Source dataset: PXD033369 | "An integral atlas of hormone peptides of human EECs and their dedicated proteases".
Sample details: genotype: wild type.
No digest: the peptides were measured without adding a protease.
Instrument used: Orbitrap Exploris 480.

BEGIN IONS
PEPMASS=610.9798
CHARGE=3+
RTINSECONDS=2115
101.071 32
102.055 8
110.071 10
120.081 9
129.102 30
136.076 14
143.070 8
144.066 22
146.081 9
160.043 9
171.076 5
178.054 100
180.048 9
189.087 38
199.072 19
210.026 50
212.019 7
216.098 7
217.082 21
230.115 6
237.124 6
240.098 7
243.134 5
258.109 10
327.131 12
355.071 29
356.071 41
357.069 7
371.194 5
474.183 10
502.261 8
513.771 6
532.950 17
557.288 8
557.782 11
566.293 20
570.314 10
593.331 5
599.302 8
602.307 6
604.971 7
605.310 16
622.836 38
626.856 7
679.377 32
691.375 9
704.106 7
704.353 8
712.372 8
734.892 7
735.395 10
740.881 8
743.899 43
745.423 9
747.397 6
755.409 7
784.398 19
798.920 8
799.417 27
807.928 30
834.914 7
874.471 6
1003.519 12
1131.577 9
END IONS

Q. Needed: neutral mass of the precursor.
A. Taking the proton mass 1.00728 off the m/z and then multiplying by 3 gives 1829.918 Da.

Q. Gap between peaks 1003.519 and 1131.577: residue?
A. A difference of 128.058 is observed; it matches glutamine (Q), residue mass 128.059.

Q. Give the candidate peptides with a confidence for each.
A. DTQELLQEENRQKLS
ID confidence: 0.99

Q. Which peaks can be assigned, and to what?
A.
- 874.471: y7+
- 1003.519: y8+
- 502.261: y8++
- 1131.577: y9+
- 566.293: y9++
- 622.836: y10++
- 679.377: y11++
- 743.899: y12++
- 807.928: y13++
- 217.082: b2+
- 474.183: b4+
- 557.288: y9-H2O++
- 557.782: y9-NH3++
- 734.892: y12-H2O++
- 798.920: y13-H2O++
- 799.417: y13-NH3++
- 199.072: b2-H2O+
- 327.131: b3-H2O+
- 189.087: a2+
- 604.971: precursor-H2O+++
- 230.115: internal-TQ
- 240.098: internal-QE-H2O
- 243.134: internal-EL
- 258.109: internal-QE
- 371.194: internal-QEL
- 101.071: Imm-Q
- 102.055: Imm-E
- 735.395: y12-H2O++ iso1

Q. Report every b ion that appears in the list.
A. b2 and b4.

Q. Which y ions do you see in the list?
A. y7, y8, y9, y10, y11, y12 and y13.